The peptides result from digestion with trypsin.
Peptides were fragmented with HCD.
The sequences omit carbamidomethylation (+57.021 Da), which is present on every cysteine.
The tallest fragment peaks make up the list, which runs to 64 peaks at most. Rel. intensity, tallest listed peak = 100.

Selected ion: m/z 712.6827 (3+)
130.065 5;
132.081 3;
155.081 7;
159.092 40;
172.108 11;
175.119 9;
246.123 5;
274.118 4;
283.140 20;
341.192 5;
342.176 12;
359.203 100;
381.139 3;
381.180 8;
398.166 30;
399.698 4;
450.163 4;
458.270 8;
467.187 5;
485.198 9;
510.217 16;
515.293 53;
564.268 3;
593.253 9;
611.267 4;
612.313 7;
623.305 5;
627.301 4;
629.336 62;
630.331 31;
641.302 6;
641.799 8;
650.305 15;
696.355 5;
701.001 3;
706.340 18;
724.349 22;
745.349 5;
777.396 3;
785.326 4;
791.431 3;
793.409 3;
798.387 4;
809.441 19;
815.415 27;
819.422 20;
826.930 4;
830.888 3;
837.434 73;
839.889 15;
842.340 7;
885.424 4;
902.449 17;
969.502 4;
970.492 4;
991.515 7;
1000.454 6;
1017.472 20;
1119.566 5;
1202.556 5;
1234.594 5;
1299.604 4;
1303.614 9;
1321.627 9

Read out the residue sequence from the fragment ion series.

Precursor m/z = 712.6827, charge = 3+, neutral mass = 2135.026 Da.

y ladder, read from the C-terminal end, beginning with water plus a proton (19.018):
y1 175.119: +156.101 = R
y3 359.203: +184.084 = a gap consistent with P + S
y4 458.270: +99.067 = V
y5 515.293: +57.023 = G
y6 629.336: +114.043 = N
y7 815.415: +186.079 = W
y8 902.449: +87.034 = S
y9 1017.472: +115.023 = D
y11 1202.556: +185.084 = a gap consistent with A + N, or G + Q
y12 1299.604: +97.048 = P
Going from the last y ion to the whole peptide (MH+): 836.43 = an unassigned stretch

b series read N-terminus first; origin at a proton (1.007):
b? 623.305: +622.298 = an unassigned stretch
b? 724.349: +101.044 = T
b? 837.434: +113.085 = L/I
b? 991.515: +154.081 = a gap consistent with G + P
b? 1119.566: +128.051 = Q
b? 1234.594: +115.028 = D
b? 1321.627: +87.033 = S

Across the two ladders, b 991.515 to the complement of y 1202.556: 57.03 = G

From these steps alone: {622.298}TLPGQDSWNGV{184.084}R. L = Leu or Ile.

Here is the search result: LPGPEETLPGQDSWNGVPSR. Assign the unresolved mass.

Gap 622.298 -> LPGPEE (622.296)
Gap 184.084 -> PS (184.085)
Total: 2135.028 Da calculated, 2135.026 Da from the precursor.

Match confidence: near certain
Matched peaks:
  155.081 internal PG
  159.092 imm W
  175.119 y1
  246.123 internal SW-CO
  274.118 internal SW
  283.140 internal PGQ
  341.192 y3-H2O
  342.176 y3-NH3
  359.203 y3
  398.166 internal PGQD
  399.698 y7-NH3++
  458.270 y4
  485.198 internal PGQDS
  510.217 internal PGPEE
  515.293 y5
  564.268 y10-H2O++
  611.267 internal PGPEET
  612.313 y6-NH3
  623.305 b6
  629.336 y6
  641.302 y12-H2O++
  641.799 y12-NH3++
  650.305 y12++
  696.355 a7
  706.340 b7-H2O
  724.349 b7
  798.387 y7-NH3
  809.441 a8
  815.415 y7
  819.422 b8-H2O
  837.434 b8
  885.424 y8-NH3
  902.449 y8
  991.515 b10
  1000.454 y9-NH3
  1017.472 y9
  1119.566 b11
  1202.556 y11
  1234.594 b12
  1299.604 y12
  1303.614 b13-H2O
  1321.627 b13